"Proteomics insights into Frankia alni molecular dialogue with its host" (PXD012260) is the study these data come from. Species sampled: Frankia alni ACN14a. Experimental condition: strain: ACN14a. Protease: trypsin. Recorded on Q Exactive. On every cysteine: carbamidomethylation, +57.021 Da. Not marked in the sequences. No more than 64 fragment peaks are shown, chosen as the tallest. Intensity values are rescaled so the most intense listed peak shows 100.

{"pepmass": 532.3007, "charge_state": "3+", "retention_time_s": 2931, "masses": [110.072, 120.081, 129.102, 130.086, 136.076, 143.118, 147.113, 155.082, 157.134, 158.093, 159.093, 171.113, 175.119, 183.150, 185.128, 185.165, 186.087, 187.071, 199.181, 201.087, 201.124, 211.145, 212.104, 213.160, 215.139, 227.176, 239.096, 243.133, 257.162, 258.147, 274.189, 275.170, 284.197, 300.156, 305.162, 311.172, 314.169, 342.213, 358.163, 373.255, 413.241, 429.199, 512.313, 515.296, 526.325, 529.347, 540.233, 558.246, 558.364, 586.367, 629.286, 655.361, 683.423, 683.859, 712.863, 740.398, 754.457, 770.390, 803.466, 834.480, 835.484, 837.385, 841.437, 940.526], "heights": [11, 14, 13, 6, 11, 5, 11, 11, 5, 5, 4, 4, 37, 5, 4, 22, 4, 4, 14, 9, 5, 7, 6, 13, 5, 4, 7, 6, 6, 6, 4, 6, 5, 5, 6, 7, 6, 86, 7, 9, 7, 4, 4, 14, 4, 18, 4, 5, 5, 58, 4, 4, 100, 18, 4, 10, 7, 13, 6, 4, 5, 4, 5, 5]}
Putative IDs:
#1 LVAELEDAAPGGVVVR (prob. 99%)
PTMs: none
Calculated monoisotopic mass: 1593.8726 Da
Precursor error: +4.8 ppm
Backbone bonds with an ion: 13 of 15
From protein: CRISPR-associated protein (FRAAL0453, Q0RTH0)
Position in protein: 206-221
Species: Frankia alni
Stretches of unproven order: L1-V2, G12-V13
Labelled peaks: 143.118 = internal VA-28 | 155.082 = internal PG | 158.093 = y(1)-17 | 171.113 = internal VA | 175.119 = y(1) | 185.165 = a(2) | 187.071 = internal DA | 201.087 = internal AE | 212.104 = internal PGG | 213.160 = b(2) | 215.139 = internal EL-28 | 243.133 = internal EL | 257.162 = y(2)-17 | 274.189 = y(2) | 284.197 = b(3) | 300.156 = internal VAE | 311.172 = internal PGGV | 314.169 = internal AEL | 342.213 = y(7)^2 | 358.163 = internal LED | 373.255 = y(3) | 413.241 = b(4) | 429.199 = internal LEDA | 512.313 = y(5)-17 | 526.325 = b(5) | 529.347 = y(5) | 586.367 = y(6) | 655.361 = b(6) | 683.423 = y(7) | 754.457 = y(8) | 770.390 = b(7) | 841.437 = b(8) | 940.526 = y(10)